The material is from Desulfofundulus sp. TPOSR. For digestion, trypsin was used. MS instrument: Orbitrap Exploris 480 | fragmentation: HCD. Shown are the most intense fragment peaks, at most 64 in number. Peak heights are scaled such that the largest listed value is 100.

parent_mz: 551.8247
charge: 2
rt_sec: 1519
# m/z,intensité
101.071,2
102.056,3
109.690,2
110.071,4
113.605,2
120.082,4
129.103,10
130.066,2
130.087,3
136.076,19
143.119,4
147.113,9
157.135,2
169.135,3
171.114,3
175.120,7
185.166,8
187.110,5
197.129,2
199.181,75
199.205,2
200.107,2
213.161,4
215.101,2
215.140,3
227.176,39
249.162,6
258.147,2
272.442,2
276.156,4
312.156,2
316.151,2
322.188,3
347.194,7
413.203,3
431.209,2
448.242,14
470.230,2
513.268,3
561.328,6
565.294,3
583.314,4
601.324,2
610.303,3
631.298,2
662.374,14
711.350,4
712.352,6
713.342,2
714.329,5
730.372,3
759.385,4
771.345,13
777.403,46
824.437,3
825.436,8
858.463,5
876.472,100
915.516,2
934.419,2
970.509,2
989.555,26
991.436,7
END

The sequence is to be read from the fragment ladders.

Neutral mass 1101.635 Da (precursor m/z 551.8247, 2+).

With water plus a proton (19.018) as the starting point, the y ladder from the C-terminus reads:
y1 147.113: +128.095 = K
y2 276.156: +129.043 = E
y3 347.194: +71.038 = A
y4 448.242: +101.048 = T
y5 561.328: +113.086 = L/I
y6 662.374: +101.046 = T
y7 777.403: +115.029 = D
y8 876.472: +99.069 = V
y9 989.555: +113.083 = L/I
The gap from the last y ion to the whole peptide (MH+) is 113.09, which corresponds to L/I

With a calculated mass of 1101.628 Da, ILVDTLTAEK is the matched peptide. The masses do not tell L from I, so that choice is not read from the ladders.

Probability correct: 99%
Annotation:
mz,ion
147.113,y1
276.156,y2
347.194,y3
448.242,y4
561.328,y5
662.374,y6
777.403,y7
876.472,y8
989.555,y9
227.176,b2
129.103,y1-H2O
130.087,y1-NH3
258.147,y2-H2O
759.385,y7-H2O
858.463,y8-H2O
199.181,a2
185.166,internal LV-CO
197.129,internal TL-H2O
213.161,internal LV
215.140,internal TL
316.151,internal VDT
102.056,E immonium